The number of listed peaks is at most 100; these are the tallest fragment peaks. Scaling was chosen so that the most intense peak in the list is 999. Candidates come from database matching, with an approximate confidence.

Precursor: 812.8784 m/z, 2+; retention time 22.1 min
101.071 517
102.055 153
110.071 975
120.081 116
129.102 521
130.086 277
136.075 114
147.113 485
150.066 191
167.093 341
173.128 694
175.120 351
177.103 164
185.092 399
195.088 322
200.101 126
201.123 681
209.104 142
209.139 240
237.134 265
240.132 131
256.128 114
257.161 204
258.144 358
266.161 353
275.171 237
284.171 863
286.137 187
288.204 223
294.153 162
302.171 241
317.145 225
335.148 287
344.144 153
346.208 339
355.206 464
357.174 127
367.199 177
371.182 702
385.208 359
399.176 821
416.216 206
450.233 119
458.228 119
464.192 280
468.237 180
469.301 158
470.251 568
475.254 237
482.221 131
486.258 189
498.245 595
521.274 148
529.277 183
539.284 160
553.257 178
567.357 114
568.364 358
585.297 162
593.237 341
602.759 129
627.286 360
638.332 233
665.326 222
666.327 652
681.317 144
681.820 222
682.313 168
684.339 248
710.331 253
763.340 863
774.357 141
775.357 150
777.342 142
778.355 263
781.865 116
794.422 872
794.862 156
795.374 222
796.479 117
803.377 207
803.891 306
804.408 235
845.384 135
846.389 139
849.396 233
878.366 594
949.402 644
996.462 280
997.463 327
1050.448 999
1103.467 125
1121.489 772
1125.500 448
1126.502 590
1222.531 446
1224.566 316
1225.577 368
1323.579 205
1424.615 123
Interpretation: SLTTTATADGIEEC[+57.0215]R, 99%
Theoretical neutral mass: 1623.7410 Da; Mass error: +0.8 ppm; Explained intensity: 28%; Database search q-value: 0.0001; Taxon: Arabidopsis thaliana; Neutral mass: 1623.742 Da; Order not fixed by the main ion series: S1-L2, G10-I11
Identified fragments:
imm E: 102.055
a2: 173.128
y1: 175.120
b2: 201.123
internal DGI: 286.137
b3: 302.171
y2: 335.148
internal ADGI: 357.174
b4-H2O: 385.208
y3: 464.192
b5-H2O: 486.258
y4: 593.237
y11-H2O^2: 602.759
y6: 763.340
y7: 878.366
y8: 949.402
y9: 1050.448
y10-H2O: 1103.467
y10: 1121.489
y11: 1222.531
y12: 1323.579
y13: 1424.615

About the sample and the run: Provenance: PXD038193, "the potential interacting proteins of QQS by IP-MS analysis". The sample derives from Arabidopsis thaliana. Sample conditions: material: anthers; time: flower stage 12-15; genotype: QQS overexpression (35S:QQS-GFP); extract: anti-GFP immunoprecipitation. The proteins had been digested by trypsin. Instrument: LTQ (fragmentation by HCD).